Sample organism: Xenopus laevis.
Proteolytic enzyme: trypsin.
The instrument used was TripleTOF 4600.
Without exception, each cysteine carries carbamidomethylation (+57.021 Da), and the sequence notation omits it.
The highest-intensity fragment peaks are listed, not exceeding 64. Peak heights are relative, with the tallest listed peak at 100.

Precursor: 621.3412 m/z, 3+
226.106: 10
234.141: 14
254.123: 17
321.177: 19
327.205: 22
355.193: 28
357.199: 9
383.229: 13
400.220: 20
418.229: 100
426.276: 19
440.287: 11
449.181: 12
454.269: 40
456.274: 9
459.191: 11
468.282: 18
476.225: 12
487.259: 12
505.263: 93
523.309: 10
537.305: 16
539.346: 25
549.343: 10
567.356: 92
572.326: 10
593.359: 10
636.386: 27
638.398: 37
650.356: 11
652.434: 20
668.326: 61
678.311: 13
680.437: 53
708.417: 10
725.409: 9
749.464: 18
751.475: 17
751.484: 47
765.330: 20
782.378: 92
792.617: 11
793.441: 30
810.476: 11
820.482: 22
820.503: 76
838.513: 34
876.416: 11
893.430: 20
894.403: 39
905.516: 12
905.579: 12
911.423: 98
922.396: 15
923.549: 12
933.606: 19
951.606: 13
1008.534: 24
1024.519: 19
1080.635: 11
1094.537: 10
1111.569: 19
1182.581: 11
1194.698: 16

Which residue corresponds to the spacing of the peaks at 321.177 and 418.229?
gap=97.052; residue=proline (P); residue mass=97.053

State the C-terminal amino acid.
K (lysine).

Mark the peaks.
  234.14 y2
  321.18 y3
  418.23 y4
  505.26 y5
  668.33 y6
  782.38 y7
  911.42 y8
  1182.58 y11
  355.19 b4
  468.28 b5
  567.36 b6
  680.44 b7
  751.48 b8
  838.51 b9
  951.61 b10
  1080.64 b11
  400.22 y4-H2O
  487.26 y5-H2O
  765.33 y7-NH3
  549.34 b6-H2O
  820.50 b9-H2O
  327.21 a4
  440.29 a5
  454.27 internal PSGLV

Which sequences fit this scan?
1. LPSGLVIASIENYSPSSK | 0.99